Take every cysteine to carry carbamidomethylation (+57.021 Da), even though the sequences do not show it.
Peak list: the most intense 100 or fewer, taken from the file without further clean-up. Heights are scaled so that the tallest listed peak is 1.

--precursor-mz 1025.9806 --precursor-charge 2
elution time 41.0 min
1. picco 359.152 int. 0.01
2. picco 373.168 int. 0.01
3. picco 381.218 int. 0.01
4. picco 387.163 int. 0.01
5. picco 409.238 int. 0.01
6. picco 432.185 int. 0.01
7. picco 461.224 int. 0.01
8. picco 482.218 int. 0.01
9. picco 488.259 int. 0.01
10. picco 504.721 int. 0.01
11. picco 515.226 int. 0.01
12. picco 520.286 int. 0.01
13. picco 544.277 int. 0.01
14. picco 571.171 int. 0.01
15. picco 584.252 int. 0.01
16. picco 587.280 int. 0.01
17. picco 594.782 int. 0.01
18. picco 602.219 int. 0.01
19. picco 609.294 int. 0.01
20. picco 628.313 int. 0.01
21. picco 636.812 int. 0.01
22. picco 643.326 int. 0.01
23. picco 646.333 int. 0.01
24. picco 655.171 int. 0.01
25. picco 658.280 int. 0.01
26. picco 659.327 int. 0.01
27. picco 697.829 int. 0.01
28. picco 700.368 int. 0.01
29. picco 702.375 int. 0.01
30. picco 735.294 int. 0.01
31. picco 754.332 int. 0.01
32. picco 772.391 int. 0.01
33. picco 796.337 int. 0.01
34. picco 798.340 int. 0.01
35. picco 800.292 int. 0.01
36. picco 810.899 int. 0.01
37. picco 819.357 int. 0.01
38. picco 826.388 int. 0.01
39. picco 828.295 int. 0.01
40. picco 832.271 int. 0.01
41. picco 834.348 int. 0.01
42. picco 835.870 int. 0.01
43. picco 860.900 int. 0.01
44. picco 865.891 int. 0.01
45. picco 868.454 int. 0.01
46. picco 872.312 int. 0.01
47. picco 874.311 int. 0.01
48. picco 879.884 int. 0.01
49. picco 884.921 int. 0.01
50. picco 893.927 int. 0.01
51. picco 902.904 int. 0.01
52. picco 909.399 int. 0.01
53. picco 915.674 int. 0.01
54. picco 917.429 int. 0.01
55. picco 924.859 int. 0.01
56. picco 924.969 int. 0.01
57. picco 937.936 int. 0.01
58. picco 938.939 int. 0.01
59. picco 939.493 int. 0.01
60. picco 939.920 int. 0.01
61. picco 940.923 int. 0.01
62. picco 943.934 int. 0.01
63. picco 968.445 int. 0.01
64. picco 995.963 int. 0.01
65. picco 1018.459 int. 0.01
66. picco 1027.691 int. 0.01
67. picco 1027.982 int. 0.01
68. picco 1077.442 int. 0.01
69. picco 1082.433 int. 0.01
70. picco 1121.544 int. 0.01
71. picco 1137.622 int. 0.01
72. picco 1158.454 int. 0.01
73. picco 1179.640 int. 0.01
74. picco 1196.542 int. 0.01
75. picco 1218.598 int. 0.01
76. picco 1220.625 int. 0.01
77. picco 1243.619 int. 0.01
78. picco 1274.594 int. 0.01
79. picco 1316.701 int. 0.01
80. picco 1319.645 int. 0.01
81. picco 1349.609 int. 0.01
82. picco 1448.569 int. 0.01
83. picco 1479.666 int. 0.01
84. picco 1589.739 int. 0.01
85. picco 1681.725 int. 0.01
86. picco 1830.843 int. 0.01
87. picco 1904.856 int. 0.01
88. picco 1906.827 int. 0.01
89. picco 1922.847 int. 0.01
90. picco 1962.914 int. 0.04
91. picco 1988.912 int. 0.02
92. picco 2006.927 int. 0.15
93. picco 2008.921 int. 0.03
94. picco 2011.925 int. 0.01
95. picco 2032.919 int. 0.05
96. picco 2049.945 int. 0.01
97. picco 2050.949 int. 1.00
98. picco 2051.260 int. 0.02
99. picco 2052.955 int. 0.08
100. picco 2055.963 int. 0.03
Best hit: MAQTTSDVPITPAGVYSFK and a calcium ion in place of two protons (+37.947 Da), position not fixed by the fragments, speculative
Measured neutral mass: 2049.947 Da
Explained peaks: 381.218 [y3]; 432.185 [b4]; 515.226 [b5-18]; 544.277 [y4]; 700.368 [y6]; 860.900 [y16^2]; 868.454 [y8]; 872.312 [b8]; 1082.433 [b10]; 1179.640 [y11]; 1830.843 [y17-18]; 1904.856 [b18]; 2050.949 [parent]

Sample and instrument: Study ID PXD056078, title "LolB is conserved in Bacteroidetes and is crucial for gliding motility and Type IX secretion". Sample species: Flavobacterium johnsoniae. Proteins were cut into peptides with trypsin. Instrument for these spectra: timsTOF Pro.